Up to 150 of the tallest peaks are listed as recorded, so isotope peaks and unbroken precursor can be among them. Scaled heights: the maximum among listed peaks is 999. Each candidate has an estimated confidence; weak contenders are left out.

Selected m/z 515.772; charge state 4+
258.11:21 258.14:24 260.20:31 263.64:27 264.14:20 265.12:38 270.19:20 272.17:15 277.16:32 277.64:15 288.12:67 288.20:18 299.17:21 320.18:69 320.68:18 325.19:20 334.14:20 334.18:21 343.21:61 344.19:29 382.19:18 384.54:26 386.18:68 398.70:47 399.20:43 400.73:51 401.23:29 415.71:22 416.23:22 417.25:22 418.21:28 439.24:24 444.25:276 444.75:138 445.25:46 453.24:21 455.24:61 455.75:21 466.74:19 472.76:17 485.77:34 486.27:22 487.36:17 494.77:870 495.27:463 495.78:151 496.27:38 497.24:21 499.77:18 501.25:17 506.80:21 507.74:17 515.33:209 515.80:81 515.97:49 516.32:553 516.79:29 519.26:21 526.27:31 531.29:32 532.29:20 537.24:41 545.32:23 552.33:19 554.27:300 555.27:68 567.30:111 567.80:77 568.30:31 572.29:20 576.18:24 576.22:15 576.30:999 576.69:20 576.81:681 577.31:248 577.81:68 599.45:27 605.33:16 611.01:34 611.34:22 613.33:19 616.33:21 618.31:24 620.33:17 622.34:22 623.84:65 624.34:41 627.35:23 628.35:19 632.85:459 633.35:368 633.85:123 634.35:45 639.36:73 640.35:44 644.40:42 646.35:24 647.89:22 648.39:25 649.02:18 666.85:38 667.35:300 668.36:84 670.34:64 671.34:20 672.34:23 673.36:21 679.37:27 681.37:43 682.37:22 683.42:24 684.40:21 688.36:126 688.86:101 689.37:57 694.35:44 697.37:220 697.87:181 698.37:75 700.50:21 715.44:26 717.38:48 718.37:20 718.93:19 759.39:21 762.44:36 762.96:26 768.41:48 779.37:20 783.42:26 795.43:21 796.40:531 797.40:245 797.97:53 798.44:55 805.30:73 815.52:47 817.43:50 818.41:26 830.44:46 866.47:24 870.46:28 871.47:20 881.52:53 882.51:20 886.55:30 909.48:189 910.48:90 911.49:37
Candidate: DNRPALELYTSLGMRPAR
How sure: 0.99
Modifications: none; Chemical formula: C88H146N28O27S; Calculated mass: 2059.0633 Da; Intensity explained: 74%; Bond coverage: 12 of 17; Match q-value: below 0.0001; From protein: Acetyltransferase, GNAT family (MXAN_1079, Q1DDD4); Organism: Myxococcus xanthus; Order taken from the database: P4-A5, G13-R15, P16-R18
Labelled peaks: 576.30 [y10 2+], 494.77 [y9 2+], 576.81 [y10 2+ M+1], 796.40 [b7], 495.27 [y9 2+ M+1], 632.85 [y11 2+], 633.35 [y11 2+ M+1], 667.35 [b6], 554.27 [b5], 444.25 [y8 2+], 577.31 [y10 2+ M+2], 797.40 [b7 M+1], 697.37 [y12 2+], 909.48 [b8], 697.87 [y12 2+ M+1], 495.78 [y9 2+ M+2], 444.75 [y8 2+ M+1], 688.36 [y12-H2O 2+], 633.85 [y11 2+ M+2], 567.30 [y10-H2O 2+], 688.86 [y12-H2O 2+ M+1], 910.48 [b8 M+1], 668.36 [b6 M+1], 567.80 [y10-H2O 2+ M+1], 698.37 [y12 2+ M+2], 639.36 [a6], 555.27 [b5 M+1], 386.18 [b3], 577.81 [y10 2+ M+3], 623.84 [y11-H2O 2+], 670.34 [y6-NH3], 343.21 [y3], 455.24 [b8 2+], 689.37 [y12-H2O 2+ M+2], 400.73 [y7 2+], 768.41 [a7], 398.70 [b7 2+], 445.25 [y8 2+ M+2], 634.35 [y11 2+ M+3], 399.20 [b7 2+ M+1], 537.24 [b5-NH3], 624.34 [y11-H2O 2+ M+1], 265.12 [YT internal], 911.49 [b8 M+2], 611.01 [y16 3+], 485.77 [y9-H2O 2+], 277.16 [LY internal], 526.27 [a5], 568.30 [y10-H2O 2+ M+2], 401.23 [y7 2+ M+1], 344.19 [y6 2+], 870.46 [y8-NH3], 384.54 [y10 3+], 258.14 [SLG internal], 439.24 [NRPA internal], 486.27 [y9-H2O 2+ M+1], 611.34 [y16 3+ M+1], 334.18 [b6 2+], 455.75 [b8 2+ M+1], 671.34 [y6-NH3 M+1], 779.37 [b7-NH3], 613.33 [y5-NH3], 649.02 [y17 3+], 277.64 [b5 2+]

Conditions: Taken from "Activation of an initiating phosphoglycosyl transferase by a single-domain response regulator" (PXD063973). Taxonomy: Myxococcus xanthus DK 1622. The study asks how the phosphorylated single-domain response regulator EpsW activates exopolysaccharide biosynthesis in Myxococcus xanthus. It compares whole-cell proteomes of an epsW deletion mutant and wild type, and uses MiniTurbo proximity labelling (mTurbo-EpsW versus an sfGFP-mTurbo control) in wild type, difE and difD difG mutant backgrounds to find EpsW interaction partners. Experimental condition: strain: DK1622 background; material: cells. Protease: trypsin. The peptide ions were fragmented by HCD; the mass spectrometer was Orbitrap Exploris 480.